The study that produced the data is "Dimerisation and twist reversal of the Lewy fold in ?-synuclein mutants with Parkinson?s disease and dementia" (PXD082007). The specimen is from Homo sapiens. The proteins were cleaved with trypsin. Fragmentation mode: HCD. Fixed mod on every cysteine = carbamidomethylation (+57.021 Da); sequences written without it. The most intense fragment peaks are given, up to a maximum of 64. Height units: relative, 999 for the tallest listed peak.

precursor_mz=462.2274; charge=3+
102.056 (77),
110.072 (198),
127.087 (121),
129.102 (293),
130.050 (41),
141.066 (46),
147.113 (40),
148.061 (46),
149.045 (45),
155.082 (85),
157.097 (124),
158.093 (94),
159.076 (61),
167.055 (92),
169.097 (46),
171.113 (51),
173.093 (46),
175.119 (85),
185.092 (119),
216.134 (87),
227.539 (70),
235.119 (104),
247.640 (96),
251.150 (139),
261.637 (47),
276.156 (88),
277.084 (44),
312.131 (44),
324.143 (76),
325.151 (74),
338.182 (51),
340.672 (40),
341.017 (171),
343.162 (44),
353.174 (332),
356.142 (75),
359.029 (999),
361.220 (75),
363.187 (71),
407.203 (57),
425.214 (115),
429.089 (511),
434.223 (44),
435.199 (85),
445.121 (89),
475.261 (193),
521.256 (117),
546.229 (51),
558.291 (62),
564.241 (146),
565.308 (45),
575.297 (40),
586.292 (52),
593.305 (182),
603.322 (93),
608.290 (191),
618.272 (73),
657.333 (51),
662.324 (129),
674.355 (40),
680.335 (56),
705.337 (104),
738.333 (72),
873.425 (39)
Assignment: LHSSPASPSSASKE [0.99]
PTMs: none; Formula: C57H93N17O23; Calculated mass: 1383.6630 Da; Error: -1.9 ppm; Bonds covered: 12 of 13; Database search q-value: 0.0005; From protein: Protein bassoon (BSN, Q9UPA5); Species: Homo sapiens; Precursor neutral mass: 1383.660 Da; Order not fixed by the main ion series: L1-H2
Fragment annotation: immonium E = 102.056; immonium H = 110.072; y1-H2O+ = 130.050; y1+ = 148.061; y3-H2O++ = 173.093; b2+ = 251.150; b5++ = 261.637; y2+ = 276.156; internal HSS = 312.131; b3+ = 338.182; b7++ = 340.672; internal SSPA = 343.162; y7++ = 353.174; y3+ = 363.187; b4-H2O+ = 407.203; b4+ = 425.214; y4+ = 434.223; y5+ = 521.256; internal PSSASK = 558.291; a6+ = 565.308; b6-H2O+ = 575.297; b6+ = 593.305; y6+ = 608.290; b7-H2O+ = 662.324; b7+ = 680.335; y7+ = 705.337